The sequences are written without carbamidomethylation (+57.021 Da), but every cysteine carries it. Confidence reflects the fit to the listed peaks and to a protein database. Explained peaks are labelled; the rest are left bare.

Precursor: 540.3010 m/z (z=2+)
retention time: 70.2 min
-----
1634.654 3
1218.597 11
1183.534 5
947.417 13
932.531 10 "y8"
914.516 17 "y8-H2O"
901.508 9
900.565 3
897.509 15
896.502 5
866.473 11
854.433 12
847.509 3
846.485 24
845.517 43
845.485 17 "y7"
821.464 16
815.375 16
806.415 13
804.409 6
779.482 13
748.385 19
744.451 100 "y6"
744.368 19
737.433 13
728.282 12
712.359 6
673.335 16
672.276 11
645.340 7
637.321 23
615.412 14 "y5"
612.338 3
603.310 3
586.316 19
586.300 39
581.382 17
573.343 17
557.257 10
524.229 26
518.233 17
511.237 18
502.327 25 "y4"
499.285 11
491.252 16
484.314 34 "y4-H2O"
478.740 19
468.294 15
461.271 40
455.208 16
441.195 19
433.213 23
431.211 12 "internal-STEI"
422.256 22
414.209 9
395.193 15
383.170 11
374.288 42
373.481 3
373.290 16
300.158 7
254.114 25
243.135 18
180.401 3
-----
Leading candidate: FSTEIELIK (0.99)
Elemental formula: C50H82N10O16
Bond coverage: 5 of 8
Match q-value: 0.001
From protein: CDP-diacylglycerol--glycerol-3-phosphate 3-phosphatidyltransferase (pgs1, Q9HDW1)
Position in protein: 465-473
Order taken from the database: E6-K9

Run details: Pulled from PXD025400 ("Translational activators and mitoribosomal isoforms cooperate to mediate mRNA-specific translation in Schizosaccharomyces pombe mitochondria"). The origin of the sample is Schizosaccharomyces pombe 927. Proteins were proteolysed with trypsin. Instrument: timsTOF Pro.